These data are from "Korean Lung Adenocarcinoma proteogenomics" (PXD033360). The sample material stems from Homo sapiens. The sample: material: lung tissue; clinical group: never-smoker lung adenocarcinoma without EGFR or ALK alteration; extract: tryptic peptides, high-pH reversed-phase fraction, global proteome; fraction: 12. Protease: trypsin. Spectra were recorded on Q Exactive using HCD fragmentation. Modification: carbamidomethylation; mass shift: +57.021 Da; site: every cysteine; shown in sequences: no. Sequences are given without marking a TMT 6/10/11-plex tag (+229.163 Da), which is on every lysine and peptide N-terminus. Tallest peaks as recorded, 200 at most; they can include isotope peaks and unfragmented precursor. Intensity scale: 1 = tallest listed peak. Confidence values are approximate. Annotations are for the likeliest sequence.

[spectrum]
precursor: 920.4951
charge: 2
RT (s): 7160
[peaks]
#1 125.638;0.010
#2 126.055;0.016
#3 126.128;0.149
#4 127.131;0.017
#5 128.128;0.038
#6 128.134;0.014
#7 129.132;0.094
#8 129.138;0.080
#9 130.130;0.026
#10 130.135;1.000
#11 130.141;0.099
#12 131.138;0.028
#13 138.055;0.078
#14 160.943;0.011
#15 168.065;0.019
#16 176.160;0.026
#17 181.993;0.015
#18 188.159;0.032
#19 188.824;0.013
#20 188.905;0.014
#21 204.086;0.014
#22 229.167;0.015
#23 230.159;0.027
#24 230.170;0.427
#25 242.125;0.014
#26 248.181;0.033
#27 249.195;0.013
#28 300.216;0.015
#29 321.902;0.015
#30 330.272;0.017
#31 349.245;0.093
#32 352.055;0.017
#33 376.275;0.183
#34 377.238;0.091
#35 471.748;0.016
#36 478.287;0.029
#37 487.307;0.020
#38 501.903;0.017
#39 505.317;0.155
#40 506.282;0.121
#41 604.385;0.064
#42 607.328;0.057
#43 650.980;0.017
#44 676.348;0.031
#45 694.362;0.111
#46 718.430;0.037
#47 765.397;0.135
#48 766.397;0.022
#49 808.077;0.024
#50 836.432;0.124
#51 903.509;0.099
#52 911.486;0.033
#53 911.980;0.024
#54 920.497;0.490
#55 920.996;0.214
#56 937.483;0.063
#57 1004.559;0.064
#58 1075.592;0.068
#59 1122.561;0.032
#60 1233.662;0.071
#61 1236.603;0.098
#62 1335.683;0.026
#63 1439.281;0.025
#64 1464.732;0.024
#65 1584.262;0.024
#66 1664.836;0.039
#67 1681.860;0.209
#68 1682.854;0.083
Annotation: 126.128 reporter, 127.131 reporter, 128.128 reporter, 128.134 reporter, 129.132 reporter, 129.138 reporter, 130.130 reporter, 130.135 reporter, 130.141 reporter, 131.138 reporter, 230.170 intact tag, 349.245 a1, 376.275 y1, 377.238 b1, 478.287 a2, 487.307 y2-18, 505.317 y2, 506.282 b2, 604.385 y3, 607.328 b3, 676.348 b4-18, 694.362 b4, 718.430 y4, 765.397 b5, 766.397 b5+i, 836.432 b6, 903.509 y6, 911.486 p-18(2+), 911.980 p-18(2+)+i, 920.497 p(2+), 920.996 p(2+)+i, 937.483 b7, 1004.559 y7, 1075.592 y8, 1122.561 b9, 1233.662 y10, 1236.603 b10, 1335.683 b11
Putative peptide: FETSAATGQNVEK
Match confidence: almost certain
Elemental formula: C74[13C]8H132N18[15N]2O27
Calculated monoisotopic mass: 1838.9780 Da
Matched intensity: 84%
Bond coverage: 11 of 12
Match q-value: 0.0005
From protein: Ras-related protein Rab-27B (RAB27B, O00194)
Protein positions: 160-172
Precursor neutral mass: 1838.976 Da
Termini: one end was not made by the enzyme